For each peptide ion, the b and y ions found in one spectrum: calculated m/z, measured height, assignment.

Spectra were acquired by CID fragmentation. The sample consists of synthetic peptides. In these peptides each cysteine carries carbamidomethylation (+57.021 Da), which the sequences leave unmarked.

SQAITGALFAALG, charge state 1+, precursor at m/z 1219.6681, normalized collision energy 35
629.325 2 b7
742.409 4 b8
889.478 7 b9
960.515 15 b10
1031.552 56 b11
1144.636 100 b12

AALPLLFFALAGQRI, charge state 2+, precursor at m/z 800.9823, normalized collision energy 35
288.203 4 y2
416.262 6 y3
438.259 2 y8++
466.302 4 b5
473.283 44 y4
544.320 32 y5
579.386 12 b6
657.404 18 y6
673.403 22 y12++
726.455 16 b7
728.441 14 y7
729.945 9 y13++
735.435 100 b14++
873.523 13 b8
875.510 16 y8
944.560 19 b9
1022.578 19 y9
1057.644 22 b10
1128.682 31 b11
1135.662 4 y10
1185.703 6 b12
1313.762 6 b13
1345.799 7 y12

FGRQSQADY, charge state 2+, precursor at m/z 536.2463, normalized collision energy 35
182.081 8 y1
297.108 14 y2
352.677 3 b6++
361.198 4 b3
368.145 5 y3
388.196 4 b7++
445.709 100 b8++
489.257 3 b4
496.204 3 y4
576.289 4 b5
704.347 17 b6
775.385 23 b7
867.396 1 y7
890.411 11 b8

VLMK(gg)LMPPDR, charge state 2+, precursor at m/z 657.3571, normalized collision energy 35
387.199 4 y3
484.251 100 y4
485.761 19 y7++
551.281 20 y8++
586.338 8 b4
607.823 3 y9++
615.292 18 y5
699.422 11 b5
728.376 13 y6
830.463 82 b6
927.515 3 b7
970.514 3 y7
1101.554 2 y8
1139.595 1 b9

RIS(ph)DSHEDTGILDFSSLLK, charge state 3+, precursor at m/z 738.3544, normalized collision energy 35
260.197 3 y2
270.192 6 b2
274.176 2 y5++
347.710 1 y6++
373.281 4 y3
388.658 4 b6++
405.224 3 y7++
437.191 2 b3
453.179 13 b7++
460.313 12 y4
461.766 34 y8++
510.693 23 b8++
518.308 7 y9++
547.345 13 y5
552.218 47 b4
561.217 8 b9++
589.727 77 b10++
597.342 45 y11++
639.250 19 b5
646.269 77 b11++
654.856 3 y12++
694.413 42 y6
702.811 50 b12++
719.377 44 y13++
760.325 14 b13++
776.309 8 b6
787.907 6 y14++
809.440 64 y7
831.423 74 y15++
833.859 12 b14++
877.375 12 b15++
888.936 12 y16++
905.351 6 b7
922.524 100 y8
972.435 4 y17++
977.433 9 b17++
1020.378 2 b8
1033.975 24 b18++
1035.609 12 y9
1092.630 27 y10
1121.426 1 b9
1178.447 2 b10
1193.678 11 y11
1291.531 4 b11
1308.705 9 y12
1404.615 1 b12
1437.747 3 y13

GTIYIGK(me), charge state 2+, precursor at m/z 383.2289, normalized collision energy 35
159.076 29 b2
161.128 2 y1
218.150 12 y2
247.652 2 y4++
272.160 9 b3
304.194 51 y5++
331.234 18 y3
354.718 6 y6++
435.224 10 b4
494.297 100 y4
548.308 7 b5
605.329 3 b6
607.381 95 y5

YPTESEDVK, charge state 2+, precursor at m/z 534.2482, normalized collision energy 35
246.181 51 y2
261.123 14 b2
361.208 3 y3
362.171 3 b3
404.190 6 y7++
452.717 49 y8++
491.214 6 b4
577.283 11 y5
578.246 2 b5
706.325 6 y6
707.288 3 b6
807.373 35 y7
822.315 100 b7
904.426 9 y8
921.384 4 b8

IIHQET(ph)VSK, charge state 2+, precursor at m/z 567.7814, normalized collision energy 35
227.175 3 b2
234.145 5 y2
333.213 7 y3
364.234 20 b3
454.697 100 y7++
492.293 6 b4
511.239 14 y8++
514.227 4 y4
621.336 5 b5
643.270 4 y5
771.328 3 y6
802.349 1 b6
901.418 3 b7
908.387 20 y7
988.450 2 b8